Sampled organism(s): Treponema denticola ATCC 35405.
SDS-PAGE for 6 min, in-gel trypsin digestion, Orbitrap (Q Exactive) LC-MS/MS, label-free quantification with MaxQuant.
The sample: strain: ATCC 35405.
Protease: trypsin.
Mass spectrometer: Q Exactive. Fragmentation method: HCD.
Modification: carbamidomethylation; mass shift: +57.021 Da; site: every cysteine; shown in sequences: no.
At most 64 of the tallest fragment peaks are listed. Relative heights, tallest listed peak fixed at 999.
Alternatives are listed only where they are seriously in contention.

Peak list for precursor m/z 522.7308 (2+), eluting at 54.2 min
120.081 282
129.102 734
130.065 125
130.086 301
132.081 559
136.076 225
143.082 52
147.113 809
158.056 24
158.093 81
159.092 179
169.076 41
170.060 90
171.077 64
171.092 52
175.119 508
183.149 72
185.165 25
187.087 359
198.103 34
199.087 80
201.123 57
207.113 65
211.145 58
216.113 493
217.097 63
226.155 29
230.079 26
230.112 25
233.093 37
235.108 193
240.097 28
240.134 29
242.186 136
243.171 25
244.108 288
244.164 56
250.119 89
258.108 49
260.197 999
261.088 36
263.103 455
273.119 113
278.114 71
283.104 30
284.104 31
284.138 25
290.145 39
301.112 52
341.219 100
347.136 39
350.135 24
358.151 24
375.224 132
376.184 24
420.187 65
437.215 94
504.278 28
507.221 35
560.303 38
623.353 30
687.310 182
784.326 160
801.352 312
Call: GWNYSFDR
ID confidence: secure
Alternatives: none
Molecular formula: C48H61N13O14
Precursor mass error: +0.9 ppm
Cleavages seen: 5 of 7
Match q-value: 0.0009
Peak identities: y_1 at 175.119 | a_2 at 216.113 | y_6 at 801.352 | b_2 at 244.108 | immonium F at 120.081 | immonium Y at 136.076 | y_5 at 687.310 | immonium W at 159.092 | y_6-NH3 at 784.326 | y_2-NH3 at 273.119 | y_3 at 437.215 | y_1-NH3 at 158.093 | y_3-NH3 at 420.187 | y_2 at 290.145 | y_4-NH3 at 507.221 | internal SFD at 350.135 | b_3 at 358.151